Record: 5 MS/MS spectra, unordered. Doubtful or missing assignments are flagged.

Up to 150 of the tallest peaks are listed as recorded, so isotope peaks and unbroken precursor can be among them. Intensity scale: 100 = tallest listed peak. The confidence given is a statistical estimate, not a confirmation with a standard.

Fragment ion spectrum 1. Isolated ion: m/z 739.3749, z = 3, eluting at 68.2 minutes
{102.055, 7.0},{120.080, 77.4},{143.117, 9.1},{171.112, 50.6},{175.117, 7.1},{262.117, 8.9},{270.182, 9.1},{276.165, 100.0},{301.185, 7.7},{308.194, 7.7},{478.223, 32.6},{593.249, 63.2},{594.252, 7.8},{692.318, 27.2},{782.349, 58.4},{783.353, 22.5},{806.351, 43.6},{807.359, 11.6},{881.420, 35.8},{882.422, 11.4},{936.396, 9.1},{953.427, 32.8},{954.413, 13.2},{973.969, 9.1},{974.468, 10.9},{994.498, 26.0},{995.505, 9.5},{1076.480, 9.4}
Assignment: VAVPPLTEEDVLFNVN(+0.98)SDTR
Certainty: 90%
Other candidates: none
Chemical formula: C97H154N24O35
Calculated mass: 2215.1008 Da
Error: +0.9 ppm
Backbone bonds with an ion: 9 of 19
Assigned peaks: 276.17 [y2], 120.08 [F immonium], 593.25 [y5], 171.11 [b2], 806.35 [y7], 953.43 [y8], 478.22 [y4], 692.32 [y6], 807.36 [y7 isotope], 974.47 [y17++ isotope], 270.18 [b3], 143.12 [a2], 936.40 [y8-NH3], 973.97 [y17++], 262.12 [FN internal], 594.25 [y5 isotope], 308.19 [PPL internal], 175.12 [y1], 102.06 [E immonium]

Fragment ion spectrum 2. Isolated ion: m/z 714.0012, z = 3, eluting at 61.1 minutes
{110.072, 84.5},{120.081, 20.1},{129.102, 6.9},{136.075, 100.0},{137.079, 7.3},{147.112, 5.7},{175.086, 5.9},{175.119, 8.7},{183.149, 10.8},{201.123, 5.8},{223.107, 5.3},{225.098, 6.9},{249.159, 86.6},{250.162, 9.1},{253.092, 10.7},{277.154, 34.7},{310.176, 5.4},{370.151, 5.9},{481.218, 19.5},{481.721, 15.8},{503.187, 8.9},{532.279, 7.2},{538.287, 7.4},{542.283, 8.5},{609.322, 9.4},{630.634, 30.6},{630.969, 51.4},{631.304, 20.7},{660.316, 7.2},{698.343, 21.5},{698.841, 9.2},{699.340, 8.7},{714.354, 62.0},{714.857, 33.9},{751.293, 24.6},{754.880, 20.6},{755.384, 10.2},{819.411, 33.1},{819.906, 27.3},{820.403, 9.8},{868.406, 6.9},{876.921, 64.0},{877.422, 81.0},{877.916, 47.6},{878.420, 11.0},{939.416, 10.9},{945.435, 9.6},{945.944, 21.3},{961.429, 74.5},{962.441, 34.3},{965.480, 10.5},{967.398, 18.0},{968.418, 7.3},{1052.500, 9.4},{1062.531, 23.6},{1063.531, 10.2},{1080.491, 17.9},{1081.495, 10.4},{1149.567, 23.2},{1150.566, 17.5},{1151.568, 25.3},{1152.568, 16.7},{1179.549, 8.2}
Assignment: no peptide assigned

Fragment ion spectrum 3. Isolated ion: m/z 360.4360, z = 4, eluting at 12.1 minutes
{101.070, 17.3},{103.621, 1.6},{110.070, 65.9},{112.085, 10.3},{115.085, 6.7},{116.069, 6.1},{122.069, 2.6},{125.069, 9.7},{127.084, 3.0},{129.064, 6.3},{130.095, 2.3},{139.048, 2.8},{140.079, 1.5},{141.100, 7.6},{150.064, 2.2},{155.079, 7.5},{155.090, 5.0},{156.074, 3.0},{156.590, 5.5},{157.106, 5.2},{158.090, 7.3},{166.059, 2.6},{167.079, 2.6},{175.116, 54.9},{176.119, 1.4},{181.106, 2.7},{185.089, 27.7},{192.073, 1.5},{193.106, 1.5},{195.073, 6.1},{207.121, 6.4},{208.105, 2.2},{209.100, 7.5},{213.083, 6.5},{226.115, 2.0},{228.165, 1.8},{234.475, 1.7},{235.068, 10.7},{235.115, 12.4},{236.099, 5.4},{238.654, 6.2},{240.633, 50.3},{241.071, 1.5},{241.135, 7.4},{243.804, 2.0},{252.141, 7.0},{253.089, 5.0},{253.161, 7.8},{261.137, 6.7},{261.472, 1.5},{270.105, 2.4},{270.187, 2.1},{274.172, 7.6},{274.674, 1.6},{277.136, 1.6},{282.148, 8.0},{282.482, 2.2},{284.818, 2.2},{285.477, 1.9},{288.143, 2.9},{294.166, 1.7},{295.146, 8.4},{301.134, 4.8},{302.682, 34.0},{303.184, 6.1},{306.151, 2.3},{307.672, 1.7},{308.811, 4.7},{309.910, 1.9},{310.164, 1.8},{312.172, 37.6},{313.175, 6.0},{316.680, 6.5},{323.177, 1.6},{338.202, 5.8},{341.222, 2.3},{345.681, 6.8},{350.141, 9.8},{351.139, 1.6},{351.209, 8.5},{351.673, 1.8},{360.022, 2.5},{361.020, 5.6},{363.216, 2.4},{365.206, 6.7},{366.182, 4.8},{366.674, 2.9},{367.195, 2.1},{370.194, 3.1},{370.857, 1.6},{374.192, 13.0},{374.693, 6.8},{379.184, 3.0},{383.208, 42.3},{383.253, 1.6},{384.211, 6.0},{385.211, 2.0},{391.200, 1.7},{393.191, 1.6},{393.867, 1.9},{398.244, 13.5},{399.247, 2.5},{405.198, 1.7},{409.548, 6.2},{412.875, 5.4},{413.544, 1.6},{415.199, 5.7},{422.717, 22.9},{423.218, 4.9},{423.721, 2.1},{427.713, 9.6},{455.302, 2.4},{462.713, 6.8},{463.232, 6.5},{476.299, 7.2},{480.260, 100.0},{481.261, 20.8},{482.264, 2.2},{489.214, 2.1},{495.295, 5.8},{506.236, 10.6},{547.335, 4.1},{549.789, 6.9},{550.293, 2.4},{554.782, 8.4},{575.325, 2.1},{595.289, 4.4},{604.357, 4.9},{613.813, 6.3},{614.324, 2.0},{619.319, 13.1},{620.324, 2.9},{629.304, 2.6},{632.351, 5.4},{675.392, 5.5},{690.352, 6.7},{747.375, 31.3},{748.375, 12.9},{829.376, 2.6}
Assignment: DPGALRPHDPAHR
Certainty: 90%
Other candidates: none
Chemical formula: C61H95N23O18
Calculated mass: 1437.7225 Da
Error: -5.3 ppm
Backbone bonds with an ion: 10 of 12
Assigned peaks: 480.26 [y4], 110.07 [H immonium], 175.12 [y1], 240.63 [y4++], 383.21 [y3], 312.17 [y2], 185.09 [a2], 422.72 [b8++], 481.26 [y4 isotope], 101.07 [GA-CO internal], 398.24 [GALR internal], 235.12 [PH internal], 506.24 [RPHD internal], 112.09 [R-NH3 immonium], 350.14 [PHD internal], 295.15 [y2-NH3], 282.15 [b8+++], 155.08 [PG internal], 209.10 [AH internal], 241.14 [y4++ isotope], 158.09 [y1-NH3], 549.79 [y9++], 463.23 [y4-NH3], 213.08 [b2], 207.12 [PH-CO internal], 129.06 [GA internal], 613.81 [y11++], 409.55 [y11+++], 195.07 [b2-H2O], 384.21 [y3 isotope], 313.18 [y2 isotope], 495.30 [PGALR internal], 415.20 [y7++], 156.59 [y2++], 157.11 [y1-H2O], 253.09 [HD internal], 423.22 [b8++ isotope], 366.18 [y3-NH3], 595.29 [y5], 127.08 [PG-CO internal], 366.67 [y6++], 181.11 [AH-CO internal], 399.25 [GALR internal isotope], 270.11 [b3], 550.29 [y9++ isotope], 306.15 [PAH internal], 341.22 [ALR internal], 282.48 [b8+++ isotope], 482.26 [y4 2nd isotope], 423.72 [b8++ 2nd isotope], 270.19 [LR internal], 226.12 [PGA internal], 385.21 [y3 2nd isotope], 277.14 [y7+++], 176.12 [y1 isotope]

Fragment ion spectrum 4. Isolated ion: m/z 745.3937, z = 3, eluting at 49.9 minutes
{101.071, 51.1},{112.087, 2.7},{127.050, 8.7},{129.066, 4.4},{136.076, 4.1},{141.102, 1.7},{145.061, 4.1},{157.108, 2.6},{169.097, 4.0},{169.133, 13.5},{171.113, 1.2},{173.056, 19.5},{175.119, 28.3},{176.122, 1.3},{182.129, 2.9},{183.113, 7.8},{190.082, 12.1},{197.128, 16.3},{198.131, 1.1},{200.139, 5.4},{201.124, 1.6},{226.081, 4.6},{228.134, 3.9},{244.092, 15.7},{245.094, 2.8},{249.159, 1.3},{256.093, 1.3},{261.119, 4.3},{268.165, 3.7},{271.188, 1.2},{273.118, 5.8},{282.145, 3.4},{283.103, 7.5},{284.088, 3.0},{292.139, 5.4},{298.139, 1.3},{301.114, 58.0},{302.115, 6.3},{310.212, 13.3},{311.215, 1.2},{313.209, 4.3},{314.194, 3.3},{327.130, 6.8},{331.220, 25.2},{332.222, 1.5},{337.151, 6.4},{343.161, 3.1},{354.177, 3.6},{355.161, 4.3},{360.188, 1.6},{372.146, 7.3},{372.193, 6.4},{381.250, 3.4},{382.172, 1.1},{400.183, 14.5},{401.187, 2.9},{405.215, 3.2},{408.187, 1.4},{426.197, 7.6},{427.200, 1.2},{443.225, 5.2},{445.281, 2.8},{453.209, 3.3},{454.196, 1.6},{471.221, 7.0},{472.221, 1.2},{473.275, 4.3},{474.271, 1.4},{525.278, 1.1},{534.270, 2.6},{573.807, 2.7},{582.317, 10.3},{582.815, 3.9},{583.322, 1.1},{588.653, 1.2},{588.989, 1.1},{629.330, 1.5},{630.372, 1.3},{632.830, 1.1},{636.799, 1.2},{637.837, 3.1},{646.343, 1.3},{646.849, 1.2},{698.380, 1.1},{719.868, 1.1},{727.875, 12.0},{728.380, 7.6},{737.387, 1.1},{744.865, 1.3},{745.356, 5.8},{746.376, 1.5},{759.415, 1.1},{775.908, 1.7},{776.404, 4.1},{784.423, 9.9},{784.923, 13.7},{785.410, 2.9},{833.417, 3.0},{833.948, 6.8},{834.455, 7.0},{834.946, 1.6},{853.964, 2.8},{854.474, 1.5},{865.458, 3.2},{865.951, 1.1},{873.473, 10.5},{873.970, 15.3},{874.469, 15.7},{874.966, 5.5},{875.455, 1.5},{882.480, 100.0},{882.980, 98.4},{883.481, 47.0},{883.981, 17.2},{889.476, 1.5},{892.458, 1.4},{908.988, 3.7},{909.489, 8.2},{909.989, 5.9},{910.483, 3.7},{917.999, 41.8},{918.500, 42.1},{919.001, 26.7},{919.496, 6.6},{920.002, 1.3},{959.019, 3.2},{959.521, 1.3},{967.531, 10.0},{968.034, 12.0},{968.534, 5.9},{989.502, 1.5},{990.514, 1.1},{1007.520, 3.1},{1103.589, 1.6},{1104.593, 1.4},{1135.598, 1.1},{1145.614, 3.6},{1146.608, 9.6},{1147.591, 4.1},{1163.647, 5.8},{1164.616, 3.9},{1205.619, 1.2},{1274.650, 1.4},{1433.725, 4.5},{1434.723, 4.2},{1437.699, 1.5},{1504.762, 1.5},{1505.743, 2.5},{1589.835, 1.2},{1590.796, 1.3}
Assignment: GDQVAPVLYQPH(+57.02)LEALDRR
Certainty: 50%
Other candidates: GDQVAPVLYQPHLE(+57.02)ALDRR, probability 20%; GDQVAPVLYQPHLEALD(+57.02)RR, probability 5%
Localization is not certain.
Assigned peaks for the leading candidate: 882.48 [y14++], 882.98 [y14++ isotope], 301.11 [b3], 101.07 [Q immonium], 883.48 [y14++ 2nd isotope], 918.50 [y15++ isotope], 918.00 [y15++], 175.12 [y1], 919.00 [y15++ 2nd isotope], 331.22 [y2], 173.06 [b2], 883.98 [y14++ 3rd isotope], 197.13 [PV internal], 874.47 [y14-NH3++ isotope], 244.09 [DQ internal], 873.97 [y14-NH3++], 400.18 [b4], 784.92 [y12++ isotope], 169.13 [PV-CO internal], 310.21 [PVL internal], 727.88 [y11++], 968.03 [y16++ isotope], 873.47 [y14-H2O++], 582.32 [y9++], 967.53 [y16++], 784.42 [y12++], 1146.61 [y9-NH3], 909.49 [y15-NH3++], 728.38 [y11++ isotope], 283.10 [b3-H2O], 834.46 [y13++ isotope], 471.22 [b5], 833.95 [y13++], 919.50 [y15++ 3rd isotope], 302.12 [b3 isotope], 968.53 [y16++ 2nd isotope], 909.99 [y15-NH3++ isotope], 273.12 [a3], 874.97 [y14-NH3++ 2nd isotope], 200.14 [QV-CO internal], 292.14 [PH(+57.02) internal], 443.23 [a5], 313.21 [y2-H2O], 473.28 [PVLY internal], 136.08 [Y immonium], 145.06 [a2], 169.10 [AP internal], 582.82 [y9++ isotope], 228.13 [QV internal], 908.99 [y15-H2O++], 910.48 [y15-NH3++ 2nd isotope], 268.17 [VAP internal], 1145.61 [y9-H2O], 381.25 [APVL internal], 314.19 [y2-NH3], 453.21 [b5-H2O], 959.02 [y16-NH3++], 405.22 [LYQ internal], 343.16 [DQV internal], 637.84 [y10-NH3++], 284.09 [b3-NH3], 401.19 [b4 isotope], 245.09 [DQ internal isotope], 573.81 [y9-NH3++], 112.09 [R-NH3 immonium], 157.11 [y1-H2O], 534.27 [PH(+57.02)LE internal], 775.91 [y12-NH3++], 141.10 [AP-CO internal], 454.20 [b5-NH3], 332.22 [y2 isotope], 1274.65 [y10-NH3], 959.52 [y16-NH3++ isotope], 630.37 [y5], 646.34 [y10++], 176.12 [y1 isotope], 311.22 [PVL internal isotope], 646.85 [y10++ isotope], 472.22 [b5 isotope], 171.11 [VA internal], 759.42 [y6], 583.32 [y9++ 2nd isotope], 198.13 [PV internal isotope], 382.17 [b4-H2O], 525.28 [y8-NH3++]

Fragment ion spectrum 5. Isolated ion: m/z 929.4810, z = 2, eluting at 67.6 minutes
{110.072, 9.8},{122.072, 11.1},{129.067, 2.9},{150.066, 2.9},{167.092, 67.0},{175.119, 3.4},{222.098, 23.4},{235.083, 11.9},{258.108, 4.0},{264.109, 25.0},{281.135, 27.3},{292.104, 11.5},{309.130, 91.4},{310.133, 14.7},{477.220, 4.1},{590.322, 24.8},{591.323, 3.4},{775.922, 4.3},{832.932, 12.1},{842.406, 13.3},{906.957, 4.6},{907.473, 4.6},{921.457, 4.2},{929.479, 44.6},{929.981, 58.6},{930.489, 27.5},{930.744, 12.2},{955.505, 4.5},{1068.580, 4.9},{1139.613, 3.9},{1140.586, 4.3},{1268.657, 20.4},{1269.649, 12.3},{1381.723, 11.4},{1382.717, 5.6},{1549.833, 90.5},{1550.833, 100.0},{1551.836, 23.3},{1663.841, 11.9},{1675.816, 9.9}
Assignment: (+57.02)-HNPAIEALLHDLSSQR
Certainty: 40%
Other candidates: H(+57.02)NPAIEALLHDLSSQR, probability 35%
Localization is not certain.
Assigned peaks for the leading candidate: 1550.83 [y14 isotope], 309.13 [b2], 1549.83 [y14], 167.09 [a1], 929.98 [precursor++ isotope], 929.48 [precursor++], 930.49 [precursor++ 2nd isotope], 281.14 [a2], 590.32 [y5], 1551.84 [y14 2nd isotope], 310.13 [b2 isotope], 842.41 [y7], 292.10 [b2-NH3], 1381.72 [b12], 110.07 [H immonium], 1382.72 [b12 isotope], 1068.58 [y9], 955.51 [y8], 477.22 [b4], 1139.61 [y10], 175.12 [y1], 591.32 [y5 isotope]

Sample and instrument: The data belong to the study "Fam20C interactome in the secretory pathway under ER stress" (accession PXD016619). Sampled organism(s): Homo sapiens. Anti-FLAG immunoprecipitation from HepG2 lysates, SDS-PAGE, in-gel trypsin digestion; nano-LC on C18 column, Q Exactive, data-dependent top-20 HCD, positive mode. Conditions of this sample: strain: HepG2; material: cells; genotype: FLAG-tagged Fam20C overexpression; extract: anti-FLAG immunoprecipitation, in-gel digest. The peptides come from proteins digested with trypsin. Mass spectrometer Q Exactive, fragmentation HCD.